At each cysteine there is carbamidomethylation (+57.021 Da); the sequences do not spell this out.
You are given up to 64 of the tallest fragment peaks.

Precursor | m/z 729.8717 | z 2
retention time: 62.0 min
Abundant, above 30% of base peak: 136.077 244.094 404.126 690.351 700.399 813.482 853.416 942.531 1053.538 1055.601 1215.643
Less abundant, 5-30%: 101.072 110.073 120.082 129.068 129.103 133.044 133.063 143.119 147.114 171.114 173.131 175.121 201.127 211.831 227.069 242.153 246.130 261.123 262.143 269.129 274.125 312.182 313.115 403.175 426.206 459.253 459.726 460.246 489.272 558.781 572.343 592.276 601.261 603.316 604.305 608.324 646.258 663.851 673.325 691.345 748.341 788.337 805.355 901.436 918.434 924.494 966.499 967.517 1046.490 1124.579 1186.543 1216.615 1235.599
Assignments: [(101.072, "imm Q"), (110.073, "imm H"), (120.082, "imm F"), (133.044, "imm C(cam)"), (175.121, "y1"), (227.069, "b2-NH3"), (244.094, "b2"), (312.182, "y2"), (404.126, "b3"), (459.253, "y3"), (572.343, "y4"), (608.324, "y9²⁺"), (646.258, "b5"), (663.851, "y10-NH3²⁺"), (700.399, "y5"), (813.482, "y6"), (942.531, "y7"), (1055.601, "y8"), (1215.643, "y9")]
Candidate: DQCLELQLFHR
Match confidence: secure
Alternative assignments: nothing close
Modified residues: only the fixed ones
Monoisotopic mass: 1457.7085 Da
Error: +13.9 ppm
Explained intensity: 41%
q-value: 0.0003
Source protein: Spectrin alpha chain, non-erythrocytic 1 (SPTAN1, Q13813)
Neutral mass: 1457.729 Da
Peptide ends: one end was not made by the enzyme
Stretches of unproven order: D1-Q2

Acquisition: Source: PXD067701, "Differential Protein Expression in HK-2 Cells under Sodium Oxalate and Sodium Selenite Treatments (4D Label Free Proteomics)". The sample was prepared from Homo sapiens. Digestion of the proteins employed trypsin. Instrument and fragmentation method: Q Exactive, HCD.